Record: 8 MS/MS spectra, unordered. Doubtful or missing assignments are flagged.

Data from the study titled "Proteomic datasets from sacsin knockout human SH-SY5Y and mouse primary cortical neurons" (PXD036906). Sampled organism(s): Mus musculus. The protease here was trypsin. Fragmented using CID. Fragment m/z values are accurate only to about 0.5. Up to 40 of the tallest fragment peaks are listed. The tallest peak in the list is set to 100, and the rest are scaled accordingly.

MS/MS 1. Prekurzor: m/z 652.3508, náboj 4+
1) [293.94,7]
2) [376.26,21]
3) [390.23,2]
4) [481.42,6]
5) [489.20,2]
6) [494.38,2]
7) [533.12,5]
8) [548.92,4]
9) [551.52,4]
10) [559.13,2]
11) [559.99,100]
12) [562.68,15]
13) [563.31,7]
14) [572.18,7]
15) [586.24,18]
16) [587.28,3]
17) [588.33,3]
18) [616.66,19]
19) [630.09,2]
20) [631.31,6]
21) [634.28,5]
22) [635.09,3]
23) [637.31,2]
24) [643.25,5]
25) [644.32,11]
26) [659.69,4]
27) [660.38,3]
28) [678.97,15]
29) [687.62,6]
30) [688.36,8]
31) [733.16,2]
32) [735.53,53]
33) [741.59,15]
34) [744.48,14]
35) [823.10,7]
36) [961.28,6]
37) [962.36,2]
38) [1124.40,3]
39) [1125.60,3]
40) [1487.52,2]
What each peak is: y1 at 376.26, y2 at 489.20, y3 at 586.24, y7 2+ at 559.99, y8 2+ at 616.66, y9 2+ at 659.69, y10 2+ at 741.59, y11 2+ at 823.10, b3 at 572.18, b6 at 961.28, b7 at 1124.40, b7 2+ at 562.68, b8 2+ at 644.32, b9 2+ at 687.62, b10 at 1487.52, b10 2+ at 744.48, b9-H2O 2+ at 678.97, b10-H2O 2+ at 735.53, y3 iso1 at 587.28, b6 iso1 at 962.36
Proposed peptide: (+229.16)-TQLPYEYYSLPFC(+57.02)QPIK(+229.16) with an M+1 precursor - 99%
Molecular formula: C118[13C]8H187N23[15N]2O32S | Intensity explained: 80% | From protein: Transmembrane 9 superfamily member 4 (Tm9sf4, Q8BH24)

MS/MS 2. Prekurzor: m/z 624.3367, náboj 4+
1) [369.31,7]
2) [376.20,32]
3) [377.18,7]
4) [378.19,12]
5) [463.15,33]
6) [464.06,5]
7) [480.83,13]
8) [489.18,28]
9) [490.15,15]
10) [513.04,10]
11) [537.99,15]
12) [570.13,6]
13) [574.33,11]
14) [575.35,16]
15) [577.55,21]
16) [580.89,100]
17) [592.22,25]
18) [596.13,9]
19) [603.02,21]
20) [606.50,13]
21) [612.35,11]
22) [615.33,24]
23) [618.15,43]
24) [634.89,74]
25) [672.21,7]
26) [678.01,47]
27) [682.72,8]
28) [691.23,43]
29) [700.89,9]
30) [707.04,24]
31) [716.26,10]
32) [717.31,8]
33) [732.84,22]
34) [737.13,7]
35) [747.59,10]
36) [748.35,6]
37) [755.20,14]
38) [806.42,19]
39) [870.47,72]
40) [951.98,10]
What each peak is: y1 at 376.20, y2 at 463.15, y3 at 592.22, y4 at 755.20, y4 2+ at 378.19, b4 2+ at 480.83, b5 2+ at 537.99, b6 2+ at 618.15, b8 2+ at 732.84, b9 2+ at 806.42, b10 2+ at 870.47, b11 2+ at 951.98, y4-H2O at 737.13, a3 at 575.35, y2 iso1 at 464.06
Proposed peptide: (+229.16)-FLIK(+229.16)NC(+57.02)N(+0.98)DFQYESK(+229.16) - 55%; alternatively (+229.16)-FLIK(+229.16)N(+0.98)C(+57.02)NDFQYESK(+229.16) - 30%
From protein: 14-3-3 protein eta (Ywhah, P68510)

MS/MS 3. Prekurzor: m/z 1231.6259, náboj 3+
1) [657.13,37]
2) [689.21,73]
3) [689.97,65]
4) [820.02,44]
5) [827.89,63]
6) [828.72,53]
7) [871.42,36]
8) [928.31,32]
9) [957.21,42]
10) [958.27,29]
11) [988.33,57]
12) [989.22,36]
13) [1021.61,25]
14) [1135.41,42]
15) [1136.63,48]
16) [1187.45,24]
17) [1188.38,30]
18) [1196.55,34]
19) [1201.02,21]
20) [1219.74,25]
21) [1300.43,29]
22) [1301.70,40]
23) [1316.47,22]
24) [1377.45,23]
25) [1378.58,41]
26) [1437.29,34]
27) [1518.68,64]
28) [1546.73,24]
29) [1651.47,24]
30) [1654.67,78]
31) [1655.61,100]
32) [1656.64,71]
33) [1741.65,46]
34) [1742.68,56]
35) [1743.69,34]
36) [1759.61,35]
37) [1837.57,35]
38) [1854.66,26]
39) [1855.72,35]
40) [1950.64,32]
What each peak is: y6 at 657.13, y8 at 957.21, y10 at 1187.45, y11 at 1300.43, y15 at 1654.67, y16 at 1741.65, y16 2+ at 871.42, y17 at 1854.66, y17 2+ at 928.31, b7 at 988.33, b8 at 1135.41, b11 at 1377.45, b21 2+ at 1196.55, b27 2+ at 1546.73, y8 iso1 at 958.27, b7 iso1 at 989.22, y15 iso1 at 1655.61, y16 iso1 at 1742.68, y17 iso1 at 1855.72
Proposed peptide: (+229.16)-TC(+57.02)IGNNVFGNAC(+57.02)ISVLSPGTVITEHYGPTNIR with an M+2 precursor - 50%; alternatively (+229.16)-TC(+57.02)IGNN(+0.98)VFGNAC(+57.02)ISVLSPGTVITEHYGPTNIR with an M+1 precursor - 15%; alternatively (+229.16)-TC(+57.02)IGN(+0.98)NVFGNAC(+57.02)ISVLSPGTVITEHYGPTNIR with an M+1 precursor - 15%; alternatively (+229.16)-TC(+57.02)IGNNVFGN(+0.98)AC(+57.02)ISVLSPGTVITEHYGPTNIR with an M+1 precursor - 10%
The 1 Da shift has two readings: isotope or deamidation.
From protein: Aspartate beta-hydroxylase domain-containing protein 2 (Asphd2, Q80VP9)

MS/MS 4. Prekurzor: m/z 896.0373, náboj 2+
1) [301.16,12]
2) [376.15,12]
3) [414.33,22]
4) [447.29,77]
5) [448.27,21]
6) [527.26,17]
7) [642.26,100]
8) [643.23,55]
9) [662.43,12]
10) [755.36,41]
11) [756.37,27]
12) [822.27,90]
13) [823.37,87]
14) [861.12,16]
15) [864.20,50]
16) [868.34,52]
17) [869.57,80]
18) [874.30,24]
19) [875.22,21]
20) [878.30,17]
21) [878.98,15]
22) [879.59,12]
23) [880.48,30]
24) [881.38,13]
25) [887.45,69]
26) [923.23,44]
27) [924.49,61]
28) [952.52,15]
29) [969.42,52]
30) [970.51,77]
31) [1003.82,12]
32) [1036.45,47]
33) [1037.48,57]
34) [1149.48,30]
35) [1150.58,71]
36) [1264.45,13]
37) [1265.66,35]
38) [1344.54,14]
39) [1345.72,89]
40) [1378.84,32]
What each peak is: y1 at 376.15, y2 at 447.29, y5 at 822.27, y6 at 923.23, y7 at 1036.45, y8 at 1149.48, y9 at 1264.45, b1 at 301.16, b2 at 414.33, b3 at 527.26, b4 at 642.26, b5 at 755.36, b6 at 868.34, b7 at 969.42, b10 at 1344.54, y2 iso1 at 448.27, b4 iso1 at 643.23
Proposed peptide: (+229.16)-AIIDILTPYDAK(+229.16) - 99%
Molecular formula: C78[13C]8H141N15[15N]2O23 | Precursor error: +0.3 ppm | Intensity explained: 43% | From protein: Phosphatidylinositol 5-phosphate 4-kinase type-2 beta (Pip4k2b, Q80XI4)

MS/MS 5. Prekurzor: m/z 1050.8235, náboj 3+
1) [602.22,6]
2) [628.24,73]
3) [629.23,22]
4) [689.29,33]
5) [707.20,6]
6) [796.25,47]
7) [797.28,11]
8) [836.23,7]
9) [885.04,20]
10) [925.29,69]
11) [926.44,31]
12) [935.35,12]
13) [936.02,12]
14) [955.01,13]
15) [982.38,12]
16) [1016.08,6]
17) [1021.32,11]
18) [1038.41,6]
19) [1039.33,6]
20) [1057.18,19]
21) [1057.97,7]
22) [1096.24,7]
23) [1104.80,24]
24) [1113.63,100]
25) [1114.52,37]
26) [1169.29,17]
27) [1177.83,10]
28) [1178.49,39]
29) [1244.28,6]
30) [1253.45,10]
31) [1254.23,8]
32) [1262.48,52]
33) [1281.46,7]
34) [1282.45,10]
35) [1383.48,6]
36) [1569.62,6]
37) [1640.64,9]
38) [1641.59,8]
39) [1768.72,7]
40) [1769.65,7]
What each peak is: y6 at 628.24, y8 at 796.25, y9 at 925.29, y10 at 1038.41, y13 at 1281.46, b4 at 602.22, b5 at 689.29, b8 at 982.38, b14 at 1569.62, b15 at 1640.64, b17 at 1768.72, b17 2+ at 885.04, b18 2+ at 935.35, b21 2+ at 1057.18, b22 2+ at 1113.63, b23 2+ at 1178.49, b25 2+ at 1262.48, b19-H2O 2+ at 955.01, b20 2+ or y10-NH3 at 1021.32, b22-H2O 2+ or b22-NH3 2+ at 1104.80, b23-H2O 2+ or b23-NH3 2+ at 1169.29, b25-H2O 2+ or b25-NH3 2+ at 1253.45, y6 iso1 at 629.23, y8 iso1 at 797.28, y9 iso1 at 926.44, b15 iso1 at 1641.59, b17 iso1 at 1769.65
Proposed peptide: (+229.16)-GEGESPPVNGTDEAAGATGDAIEPAPPSQEA - 90%
Molecular formula: C128[13C]4H205N34[15N]O54 | Precursor error: +0.4 ppm | Intensity explained: 84% | From protein: MARCKS-related protein (Marcksl1, P28667)

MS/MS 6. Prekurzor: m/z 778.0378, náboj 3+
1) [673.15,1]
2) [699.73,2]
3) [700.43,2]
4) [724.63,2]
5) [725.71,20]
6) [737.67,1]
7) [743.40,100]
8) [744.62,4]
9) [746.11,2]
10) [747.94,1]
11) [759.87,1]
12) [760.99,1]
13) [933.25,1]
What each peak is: y10 2+ at 725.71, b10 2+ at 699.73
Proposed peptide: (+229.16)-HANSNQC(+57.02)LDEPSEEDK(+229.16) with an M+1 precursor - 40%; alternatively something else - 60%

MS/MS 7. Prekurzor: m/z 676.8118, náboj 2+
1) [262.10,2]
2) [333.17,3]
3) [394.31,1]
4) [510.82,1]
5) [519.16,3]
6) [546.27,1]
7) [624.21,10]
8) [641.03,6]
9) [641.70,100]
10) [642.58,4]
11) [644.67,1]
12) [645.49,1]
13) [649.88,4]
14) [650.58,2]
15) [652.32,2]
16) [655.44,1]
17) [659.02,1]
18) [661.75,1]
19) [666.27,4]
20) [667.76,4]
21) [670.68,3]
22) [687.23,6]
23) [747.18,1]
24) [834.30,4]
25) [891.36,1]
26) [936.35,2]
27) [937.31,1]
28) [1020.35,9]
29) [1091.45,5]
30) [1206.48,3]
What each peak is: y2 at 262.10, y3 at 333.17, y5 at 519.16, y6 at 666.27, b4 at 687.23, b5 at 834.30, b6 at 891.36, b7 at 1020.35, b8 at 1091.45, b9 at 1206.48, precursor-H2O 2+ at 667.76
Proposed peptide: (+229.16)-QN(+0.98)DVFGEADQ - 80%; alternatively (+229.16)-Q(+0.98)NDVFGEADQ - 15%
Too few site-determining ions to place the modification firmly.
From protein: Rab GDP dissociation inhibitor alpha (Gdi1, P50396)

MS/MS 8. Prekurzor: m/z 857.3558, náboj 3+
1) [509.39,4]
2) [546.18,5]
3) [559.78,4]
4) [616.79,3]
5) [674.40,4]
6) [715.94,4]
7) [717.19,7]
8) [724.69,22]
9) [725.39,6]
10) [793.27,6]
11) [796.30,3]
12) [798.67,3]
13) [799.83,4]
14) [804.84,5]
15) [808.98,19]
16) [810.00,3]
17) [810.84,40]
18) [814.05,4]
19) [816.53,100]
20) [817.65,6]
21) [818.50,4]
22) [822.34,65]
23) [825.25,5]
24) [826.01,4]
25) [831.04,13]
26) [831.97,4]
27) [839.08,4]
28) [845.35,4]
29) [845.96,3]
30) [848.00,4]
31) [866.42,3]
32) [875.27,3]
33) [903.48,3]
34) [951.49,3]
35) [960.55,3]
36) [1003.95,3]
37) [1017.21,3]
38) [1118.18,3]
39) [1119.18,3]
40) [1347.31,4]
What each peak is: y7 at 822.34, b10 2+ at 674.40, b11 2+ at 724.69, b14 2+ at 903.48, b15 2+ at 960.55, b16 2+ at 1003.95, b12-H2O 2+ at 808.98
Proposed peptide: (+229.16)-TQDDGEDENNTWNGNSTQQM(+57.02) - 40%; alternatively something else - 60%